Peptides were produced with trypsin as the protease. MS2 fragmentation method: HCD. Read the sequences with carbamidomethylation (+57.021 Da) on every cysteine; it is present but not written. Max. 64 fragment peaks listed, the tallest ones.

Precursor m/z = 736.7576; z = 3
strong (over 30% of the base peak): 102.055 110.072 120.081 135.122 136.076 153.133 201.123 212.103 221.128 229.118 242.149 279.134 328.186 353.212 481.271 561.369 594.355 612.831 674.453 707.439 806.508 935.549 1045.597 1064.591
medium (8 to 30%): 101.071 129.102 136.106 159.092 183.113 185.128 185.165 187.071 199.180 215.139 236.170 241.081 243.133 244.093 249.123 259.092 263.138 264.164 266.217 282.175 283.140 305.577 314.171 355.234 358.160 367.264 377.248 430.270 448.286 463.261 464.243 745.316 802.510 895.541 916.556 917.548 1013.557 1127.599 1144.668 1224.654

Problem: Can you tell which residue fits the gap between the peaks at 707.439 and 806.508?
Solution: Gap of 99.069 observed, consistent with residue mass 99.068 for valine (V).

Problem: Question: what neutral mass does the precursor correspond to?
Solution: Subtract 1.00728 from the m/z and multiply the result by 3: 2207.251 Da.

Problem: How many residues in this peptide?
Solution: Residue count: 20.

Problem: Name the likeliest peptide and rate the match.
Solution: K(+6)LEALLQGGEVEEVILQAEK(+6)
Confidence: very high, 99%

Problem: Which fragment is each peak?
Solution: 101.071 = immonium Q | 102.055 = immonium E | 135.122 = y1-H2O | 136.106 = y1-NH3 | 153.133 = y1 | 185.128 = int(AL) | 187.071 = int(GE) | 201.123 = int(EV-CO) | 215.139 = int(LE-CO) | 229.118 = int(EV) | 241.081 = int(EE-H2O) | 242.149 = int(LQ) | 243.133 = int(LE) | 244.093 = int(GGE) | 259.092 = int(EE) | 264.164 = y2-H2O | 282.175 = y2 | 314.171 = int(LEA) | 353.212 = y3 | 355.234 = int(LLQ) | 358.160 = int(EVE) | 377.248 = b3 | 430.270 = b8 2+ | 448.286 = b4 | 463.261 = y4-H2O | 464.243 = y4-NH3 | 481.271 = y4 | 561.369 = b5 | 594.355 = y5 | 674.453 = b6 | 707.439 = y6 | 802.510 = b7 | 806.508 = y7 | 916.556 = b9 | 935.549 = y8 | 1045.597 = b10 | 1064.591 = y9 | 1144.668 = b11

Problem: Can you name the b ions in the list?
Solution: b3, b4, b5, b6, b7, b8, b9, b10 and b11.

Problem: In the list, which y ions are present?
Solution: y1, y2, y3, y4, y5, y6, y7, y8 and y9.